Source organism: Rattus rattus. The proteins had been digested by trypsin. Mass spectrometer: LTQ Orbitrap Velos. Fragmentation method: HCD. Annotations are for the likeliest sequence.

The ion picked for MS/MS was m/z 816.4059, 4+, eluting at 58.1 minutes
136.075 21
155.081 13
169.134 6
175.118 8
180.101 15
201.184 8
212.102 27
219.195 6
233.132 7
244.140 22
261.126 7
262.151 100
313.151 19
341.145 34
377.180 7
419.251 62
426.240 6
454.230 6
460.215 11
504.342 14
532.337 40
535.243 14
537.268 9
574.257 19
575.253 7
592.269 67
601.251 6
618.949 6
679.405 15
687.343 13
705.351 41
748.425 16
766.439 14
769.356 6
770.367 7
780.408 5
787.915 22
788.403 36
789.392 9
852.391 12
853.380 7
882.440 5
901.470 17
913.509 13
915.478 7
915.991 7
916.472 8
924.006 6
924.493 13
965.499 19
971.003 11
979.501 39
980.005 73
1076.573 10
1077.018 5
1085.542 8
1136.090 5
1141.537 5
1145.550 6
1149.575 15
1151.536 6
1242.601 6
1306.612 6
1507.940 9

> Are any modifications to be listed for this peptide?
Yes, as follows: an iTRAQ 8-plex tag on the N-terminus and oxidation on M20.

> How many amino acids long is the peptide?
It contains 27 residues.

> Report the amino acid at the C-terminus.
Arginine (R).

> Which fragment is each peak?
175.118 y1 | 262.151 y2 | 377.180 y3 | 535.243 y5 | 592.269 y6 | 705.351 y7 | 852.391 y8 | 1151.536 y11 | 419.251 b1 | 532.337 b2 | 679.405 b3 | 766.439 b4 | 913.509 b5 | 1076.573 b6 | 787.915 b10++ | 915.478 b13++ | 979.501 b14++ | 1149.575 b18++ | 244.140 y2-H2O | 460.215 y4-H2O | 574.257 y6-H2O | 687.343 y7-H2O | 901.470 y9-CH4SO | 748.425 b4-H2O | 971.003 b14-NH3++ | 504.342 a2 | 155.081 int. PG | 212.102 int. PGG | 233.132 int. LM(ox)-CO | 261.126 int. LM(ox) | 341.145 int. PGGE | 454.230 int. PGGEL | 136.075 imm. Y | 575.253 y6-H2O isotope | 788.403 b10++ isotope | 853.380 y8 isotope | 915.991 b13++ isotope | 980.005 b14++ isotope

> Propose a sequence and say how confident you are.
(itraq8)-NIFSFYLNRDPTGQPGGELM(ox)LGGTDSR [0.99]

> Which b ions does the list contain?
b1, b2, b3, b4, b5, b6, b10, b13, b14 and b18.

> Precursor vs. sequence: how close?
Compared with the calculated m/z (816.4081), the error amounts to -2.6 ppm.